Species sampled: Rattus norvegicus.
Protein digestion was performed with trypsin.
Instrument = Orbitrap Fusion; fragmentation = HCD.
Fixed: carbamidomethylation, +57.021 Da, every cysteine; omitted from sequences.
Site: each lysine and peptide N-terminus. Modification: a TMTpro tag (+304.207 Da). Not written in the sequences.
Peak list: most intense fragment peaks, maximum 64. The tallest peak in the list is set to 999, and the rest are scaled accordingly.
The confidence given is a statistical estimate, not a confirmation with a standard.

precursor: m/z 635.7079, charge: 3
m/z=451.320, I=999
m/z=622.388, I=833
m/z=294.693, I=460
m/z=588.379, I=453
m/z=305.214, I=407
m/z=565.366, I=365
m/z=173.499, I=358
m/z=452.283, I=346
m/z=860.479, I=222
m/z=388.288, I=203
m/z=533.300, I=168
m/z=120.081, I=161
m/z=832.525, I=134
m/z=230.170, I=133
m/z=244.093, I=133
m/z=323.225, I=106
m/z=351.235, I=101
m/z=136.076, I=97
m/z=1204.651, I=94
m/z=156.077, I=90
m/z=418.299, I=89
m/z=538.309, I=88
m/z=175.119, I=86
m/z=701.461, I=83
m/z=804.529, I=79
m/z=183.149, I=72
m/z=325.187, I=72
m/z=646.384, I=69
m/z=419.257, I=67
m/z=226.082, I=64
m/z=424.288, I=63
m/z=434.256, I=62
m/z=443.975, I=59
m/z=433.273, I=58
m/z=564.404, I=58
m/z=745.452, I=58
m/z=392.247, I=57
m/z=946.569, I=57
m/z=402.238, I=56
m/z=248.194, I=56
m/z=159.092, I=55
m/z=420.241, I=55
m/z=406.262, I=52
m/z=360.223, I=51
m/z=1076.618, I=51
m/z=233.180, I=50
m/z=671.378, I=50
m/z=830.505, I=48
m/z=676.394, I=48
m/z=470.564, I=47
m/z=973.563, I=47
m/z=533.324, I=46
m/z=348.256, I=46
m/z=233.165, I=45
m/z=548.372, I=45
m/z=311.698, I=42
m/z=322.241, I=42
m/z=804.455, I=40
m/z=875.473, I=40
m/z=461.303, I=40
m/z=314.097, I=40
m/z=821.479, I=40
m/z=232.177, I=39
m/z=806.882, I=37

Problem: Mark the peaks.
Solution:
451.320  y1+ +K
588.379  y2+ +H
294.693  y2++
701.461  y3+ +L
351.235  y3++
830.505  y4+ +E
452.283  b1+ +F
565.366  b2+ +L
622.388  b3+ +G
832.525  b5+ +PL
946.569  b6+ +N
1204.651  b8+ +EE
424.288  a1+
804.529  a5+
226.082  internal-NE-H2O
244.093  internal-NE
325.187  internal-PLN
120.081  imm. F
305.214  cleaved tag

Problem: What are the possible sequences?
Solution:
- FLGPLNEELHK [99%]

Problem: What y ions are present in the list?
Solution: y1, y2, y3 and y4.

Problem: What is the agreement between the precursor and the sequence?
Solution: Taking 635.7078 as the calculated m/z, the error equals +0.1 ppm.

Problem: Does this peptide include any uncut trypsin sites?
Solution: None present.

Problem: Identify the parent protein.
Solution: UDP-glucose glycoprotein glucosyltransferase 2 (ENSRNOG00000063112, A0A8I6AAP2), residues 885 to 895 (not unique: other genes encoding it, 1).